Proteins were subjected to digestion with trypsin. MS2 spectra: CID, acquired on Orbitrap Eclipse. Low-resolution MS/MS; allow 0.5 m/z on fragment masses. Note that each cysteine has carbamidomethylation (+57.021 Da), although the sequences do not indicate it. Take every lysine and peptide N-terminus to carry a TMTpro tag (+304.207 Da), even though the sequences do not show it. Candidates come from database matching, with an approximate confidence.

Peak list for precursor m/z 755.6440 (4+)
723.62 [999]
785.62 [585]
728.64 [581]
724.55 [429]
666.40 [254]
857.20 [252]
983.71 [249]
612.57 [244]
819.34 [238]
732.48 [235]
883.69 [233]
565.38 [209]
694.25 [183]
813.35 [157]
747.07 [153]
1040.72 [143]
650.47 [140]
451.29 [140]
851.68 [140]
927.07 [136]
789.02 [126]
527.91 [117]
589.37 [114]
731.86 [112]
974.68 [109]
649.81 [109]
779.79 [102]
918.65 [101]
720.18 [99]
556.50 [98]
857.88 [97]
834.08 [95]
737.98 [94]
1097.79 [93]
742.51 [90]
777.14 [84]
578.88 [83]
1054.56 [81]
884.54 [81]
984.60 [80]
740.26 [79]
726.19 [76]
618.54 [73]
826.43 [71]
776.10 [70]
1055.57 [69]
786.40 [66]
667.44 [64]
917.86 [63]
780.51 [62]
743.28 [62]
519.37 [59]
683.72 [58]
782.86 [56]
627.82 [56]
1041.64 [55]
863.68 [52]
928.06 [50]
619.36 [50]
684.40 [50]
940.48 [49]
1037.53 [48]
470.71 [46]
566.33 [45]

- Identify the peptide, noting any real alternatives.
  EVHYHGEPISVNVSINNCTNK
Conf.: 99%

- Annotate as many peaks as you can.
  y1 451.29, y5++ 470.71, y6++ 527.91, b12+++ 556.50, y2 565.38, y2 isotope 566.33, b7++ 578.88, y3 666.40, y3 isotope 667.44, b16+++ 694.25, b11++ 777.14, b18+++ 785.62, y4 826.43, b12++ 834.08, b13++ 883.69, b14++ 927.07, y5 940.48, b15-H2O++ 974.68, b15++ 983.71, y6-NH3 1037.53, b16++ 1040.72, y6 1054.56, y6 isotope 1055.57, b17++ 1097.79